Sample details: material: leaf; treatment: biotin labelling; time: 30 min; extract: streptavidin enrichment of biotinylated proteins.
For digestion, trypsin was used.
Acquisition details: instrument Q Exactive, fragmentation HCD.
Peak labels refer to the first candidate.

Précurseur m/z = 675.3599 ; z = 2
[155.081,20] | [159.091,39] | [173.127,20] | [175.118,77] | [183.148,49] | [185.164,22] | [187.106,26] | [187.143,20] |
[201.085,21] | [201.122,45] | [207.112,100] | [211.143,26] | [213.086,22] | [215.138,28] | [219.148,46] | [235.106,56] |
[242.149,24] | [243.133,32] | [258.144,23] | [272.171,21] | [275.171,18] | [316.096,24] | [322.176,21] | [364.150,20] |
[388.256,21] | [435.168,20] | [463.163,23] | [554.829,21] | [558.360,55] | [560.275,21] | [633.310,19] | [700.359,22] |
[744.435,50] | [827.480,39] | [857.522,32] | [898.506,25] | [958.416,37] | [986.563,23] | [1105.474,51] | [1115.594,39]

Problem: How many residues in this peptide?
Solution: The peptide has 11 residues.

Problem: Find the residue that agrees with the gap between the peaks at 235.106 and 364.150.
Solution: For a gap of 129.044, the match is glutamate (E), with residue mass 129.043.

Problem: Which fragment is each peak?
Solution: 207.112 a2; 235.106 b2; 558.360 y5; 744.435 y6; 1115.594 y9; 159.091 Imm-W; 857.522 y7; 258.144 y2-NH3; 986.563 y8; 388.256 y3; 364.150 b3; 275.171 y2

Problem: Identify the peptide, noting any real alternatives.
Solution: YAEELWGLLQK [0.99]

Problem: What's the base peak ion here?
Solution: m/z 207.112 represents a2, namely the first 2 residues (YA), charge 1+, minus CO.

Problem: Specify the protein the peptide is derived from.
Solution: Ferredoxin--NADP reductase, chloroplastic (LOC104241035, A0A1U7XQ91, Nicotiana sylvestris), residues 302 to 312 (shared; other genes: 2).

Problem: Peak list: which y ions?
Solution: y2, y3, y5, y6, y7, y8 and y9.